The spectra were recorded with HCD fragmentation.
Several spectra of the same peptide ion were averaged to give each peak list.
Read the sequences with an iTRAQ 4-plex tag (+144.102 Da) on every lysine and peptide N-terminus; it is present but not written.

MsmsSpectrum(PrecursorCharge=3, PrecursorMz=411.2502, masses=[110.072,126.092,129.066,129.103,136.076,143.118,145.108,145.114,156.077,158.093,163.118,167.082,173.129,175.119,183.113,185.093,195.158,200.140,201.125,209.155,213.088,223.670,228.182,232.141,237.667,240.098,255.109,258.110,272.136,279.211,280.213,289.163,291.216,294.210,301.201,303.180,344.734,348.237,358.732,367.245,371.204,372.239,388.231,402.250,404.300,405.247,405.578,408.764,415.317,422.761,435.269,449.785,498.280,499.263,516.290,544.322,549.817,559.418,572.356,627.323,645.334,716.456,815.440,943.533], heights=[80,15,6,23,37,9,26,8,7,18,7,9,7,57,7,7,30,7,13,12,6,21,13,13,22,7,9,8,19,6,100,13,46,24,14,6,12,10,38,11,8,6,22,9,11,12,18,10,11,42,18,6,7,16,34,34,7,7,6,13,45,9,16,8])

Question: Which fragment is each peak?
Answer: y1 +R at 175.119 | y2 +N at 289.163 | y3 +V at 388.231 | y4 +Q at 516.290 | y5 +E at 645.334 | y7 +GI at 815.440 | b1^2 +K at 209.155 | b2^2 +G at 237.667 | b3^2 +I at 294.210 | b4 +E at 716.456 | b4^2 at 358.732 | b5^2 +Q at 422.761 | y1-NH3 at 158.093 | y2-NH3 at 272.136 | y3-NH3 at 371.204 | y4-H2O at 498.280 | y4-NH3 at 499.263 | y5-H2O at 627.323 | a3 at 559.418 | p-H2O^3 at 405.247 | p-NH3^3 at 405.578 | intact tag at 145.108

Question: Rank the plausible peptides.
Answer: KGIEQVNR
Estimated confidence: 99%
Next best: n/a

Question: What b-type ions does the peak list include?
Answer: b1, b2, b3, b4 and b5.

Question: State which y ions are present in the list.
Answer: y1, y2, y3, y4, y5 and y7.